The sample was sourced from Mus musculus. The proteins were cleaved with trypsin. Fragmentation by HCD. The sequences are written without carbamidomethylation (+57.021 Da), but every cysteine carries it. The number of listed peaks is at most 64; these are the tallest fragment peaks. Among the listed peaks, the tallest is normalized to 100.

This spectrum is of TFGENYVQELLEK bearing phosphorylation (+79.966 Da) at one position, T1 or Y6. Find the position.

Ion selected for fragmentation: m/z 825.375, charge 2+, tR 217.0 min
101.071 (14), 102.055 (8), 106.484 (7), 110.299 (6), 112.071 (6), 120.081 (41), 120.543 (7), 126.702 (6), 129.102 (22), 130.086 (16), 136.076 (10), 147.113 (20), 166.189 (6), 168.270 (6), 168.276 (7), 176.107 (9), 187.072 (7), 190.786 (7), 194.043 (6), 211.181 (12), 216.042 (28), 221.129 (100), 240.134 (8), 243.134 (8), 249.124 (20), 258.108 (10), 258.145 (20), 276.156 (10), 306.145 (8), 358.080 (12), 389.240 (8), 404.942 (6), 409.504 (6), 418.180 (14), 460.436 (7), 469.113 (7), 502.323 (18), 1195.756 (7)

The assignment to Y6 agrees with b2 at 249.124 and b3 at 306.145, while the assignment to T1 does not. The site is Y6, and the peptide is written TFGENY(ph)VQELLEK.

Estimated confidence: firm
Assigned peaks: immonium Q 101.071, immonium E 102.055, immonium F 120.081, y1-H2O 129.102, y1-NH3 130.086, immonium Y 136.076, y1 147.113, internal-GE 187.072, immonium Y(ph) 216.042, a2 221.129, internal-EL 243.134, b2 249.124, internal-QE 258.108, y2-H2O 258.145, y2 276.156, b3 306.145, internal-NY(ph) 358.080, y3 389.240, y4 502.323